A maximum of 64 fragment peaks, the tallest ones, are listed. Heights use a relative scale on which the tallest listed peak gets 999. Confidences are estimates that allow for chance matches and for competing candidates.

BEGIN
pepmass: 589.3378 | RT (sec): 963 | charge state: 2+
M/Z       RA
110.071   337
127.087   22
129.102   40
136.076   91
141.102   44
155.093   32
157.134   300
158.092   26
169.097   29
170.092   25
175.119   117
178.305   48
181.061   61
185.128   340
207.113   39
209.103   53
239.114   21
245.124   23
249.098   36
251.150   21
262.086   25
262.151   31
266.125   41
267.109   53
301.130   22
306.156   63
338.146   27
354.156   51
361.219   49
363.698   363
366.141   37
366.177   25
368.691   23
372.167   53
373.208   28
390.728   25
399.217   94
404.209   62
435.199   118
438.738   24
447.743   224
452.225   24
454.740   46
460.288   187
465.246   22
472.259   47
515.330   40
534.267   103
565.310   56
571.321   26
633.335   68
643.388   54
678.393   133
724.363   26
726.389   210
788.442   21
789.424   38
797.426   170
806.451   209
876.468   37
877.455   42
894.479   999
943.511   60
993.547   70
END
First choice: ALVPAHEVVSR
How sure: 0.99
Modifications: none
Chemical formula: C52H88N16O15
Theoretical neutral mass: 1176.6615 Da
Explained intensity: 74%
Cleavages seen: 8 of 10
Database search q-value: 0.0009
Protein match: Transferrin-like domain-containing protein (O3P69_000894, A0AAW0UVA1)
Protein positions: 654-664
Termini: one end was not made by the enzyme
Order taken from the database: A1-L2, H6-E7
Peak annotations: H immonium at 110.07, int(PA-CO) at 141.10, a2+ at 157.13, y1-NH3+ at 158.09, int(PA) at 169.10, y1+ at 175.12, b2+ at 185.13, int(AH) at 209.10, int(HE-CO) at 239.11, y2-NH3+ at 245.12, int(HE-H2O) at 249.10, y2+ at 262.15, int(HE) at 267.11, int(PAH) at 306.16, int(AHE) at 338.15, y3+ at 361.22, y6++ at 363.70, int(HEV) at 366.18, y7++ at 399.22, int(PAHE) at 435.20, y8-H2O++ at 438.74, y8++ at 447.74, y4+ at 460.29, int(HEVV) at 465.25, int(PAHEV) at 534.27, y5-H2O+ at 571.32, int(PAHEVV) at 633.34, y6+ at 726.39, y7+ at 797.43, y8-H2O+ at 876.47, y8-NH3+ at 877.46, y8+ at 894.48, y9+ at 993.55

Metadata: The sample under study is from Scylla paramamosain. The peptides come from proteins digested with trypsin. Spectra were acquired by HCD fragmentation; the instrument was Orbitrap Fusion Lumos.